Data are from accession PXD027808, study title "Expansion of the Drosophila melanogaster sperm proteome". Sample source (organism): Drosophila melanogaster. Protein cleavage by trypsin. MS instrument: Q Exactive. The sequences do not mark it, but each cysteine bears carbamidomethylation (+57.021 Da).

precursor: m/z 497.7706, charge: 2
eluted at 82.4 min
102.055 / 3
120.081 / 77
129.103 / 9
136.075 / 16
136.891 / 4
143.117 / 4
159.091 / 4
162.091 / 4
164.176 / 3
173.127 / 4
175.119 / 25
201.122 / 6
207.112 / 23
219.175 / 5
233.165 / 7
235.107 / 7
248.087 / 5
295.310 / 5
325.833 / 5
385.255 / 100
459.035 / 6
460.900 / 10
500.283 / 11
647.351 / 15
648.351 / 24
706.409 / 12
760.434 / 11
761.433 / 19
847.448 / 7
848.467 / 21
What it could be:
- FSIFDPLR [0.99]
Elemental formula: C48H71N11O12
Precursor error: -1.7 ppm
Cleavages seen: 5 of 7
From protein: Coiled-coil domain-containing protein lobo (lobo, Q4V516)
Species: Drosophila melanogaster
Order not fixed by the main ion series: F1-S2, P6-L7
Peak assignments: y1 175.119, y3 385.255, y4 500.283, y5 647.351, y6 760.434, b2 235.107, a2 207.112, internal SI-CO 173.127, internal SI 201.122, Imm-F 120.081